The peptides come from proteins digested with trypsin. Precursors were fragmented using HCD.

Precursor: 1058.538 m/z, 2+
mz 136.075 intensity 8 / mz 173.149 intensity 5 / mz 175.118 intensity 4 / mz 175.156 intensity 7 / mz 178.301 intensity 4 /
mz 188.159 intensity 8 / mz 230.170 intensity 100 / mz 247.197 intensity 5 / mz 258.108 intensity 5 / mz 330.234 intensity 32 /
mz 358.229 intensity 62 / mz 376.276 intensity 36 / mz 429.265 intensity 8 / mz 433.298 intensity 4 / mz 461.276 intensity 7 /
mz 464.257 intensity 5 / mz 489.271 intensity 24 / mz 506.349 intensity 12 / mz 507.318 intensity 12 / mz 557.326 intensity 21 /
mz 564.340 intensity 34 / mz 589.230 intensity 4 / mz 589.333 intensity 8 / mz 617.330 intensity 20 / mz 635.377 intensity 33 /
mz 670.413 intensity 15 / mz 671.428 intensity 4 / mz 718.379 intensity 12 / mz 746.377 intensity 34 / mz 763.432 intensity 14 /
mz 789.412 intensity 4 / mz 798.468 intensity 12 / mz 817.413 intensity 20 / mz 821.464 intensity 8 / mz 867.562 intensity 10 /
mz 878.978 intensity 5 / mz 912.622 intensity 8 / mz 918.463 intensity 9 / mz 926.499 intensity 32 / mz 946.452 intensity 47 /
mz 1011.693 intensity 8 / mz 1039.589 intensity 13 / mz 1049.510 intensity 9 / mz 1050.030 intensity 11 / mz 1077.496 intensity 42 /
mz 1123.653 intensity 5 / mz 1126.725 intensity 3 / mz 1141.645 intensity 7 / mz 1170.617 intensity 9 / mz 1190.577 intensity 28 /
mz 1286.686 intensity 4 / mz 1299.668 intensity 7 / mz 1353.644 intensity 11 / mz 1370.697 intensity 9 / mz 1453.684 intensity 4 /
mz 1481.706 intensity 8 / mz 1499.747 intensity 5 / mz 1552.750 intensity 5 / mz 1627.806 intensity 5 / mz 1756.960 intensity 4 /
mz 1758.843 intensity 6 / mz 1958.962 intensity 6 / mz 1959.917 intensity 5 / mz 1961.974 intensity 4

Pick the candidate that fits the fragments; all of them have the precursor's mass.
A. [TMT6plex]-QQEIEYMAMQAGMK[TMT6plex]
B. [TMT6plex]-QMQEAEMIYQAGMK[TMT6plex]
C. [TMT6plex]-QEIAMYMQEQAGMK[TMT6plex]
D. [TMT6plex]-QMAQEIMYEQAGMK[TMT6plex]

Candidate B. Matched b and y ions: 10 for A, 24 for B, 10 for C and 14 for D.

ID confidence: 99%
Peaks accounted for: 136.075 is immonium Y; 230.170 is whole tag; 258.108 is internal QE; 330.234 is a1; 358.229 is b1; 376.276 is y1; 461.276 is a2; 489.271 is b2; 507.318 is y2; 564.340 is y3; 589.333 is a3; 617.330 is b3; 635.377 is y4; 718.379 is a4; 746.377 is b4; 763.432 is y5; 789.412 is a5; 817.413 is b5; 918.463 is a6; 926.499 is y6; 946.452 is b6; 1039.589 is y7; 1050.030 is precursor-NH3++; 1077.496 is b7; 1170.617 is y8; 1190.577 is b8; 1299.668 is y9; 1353.644 is b9; 1370.697 is y10; 1481.706 is b10; 1499.747 is y11; 1552.750 is b11; 1627.806 is y12; 1758.843 is y13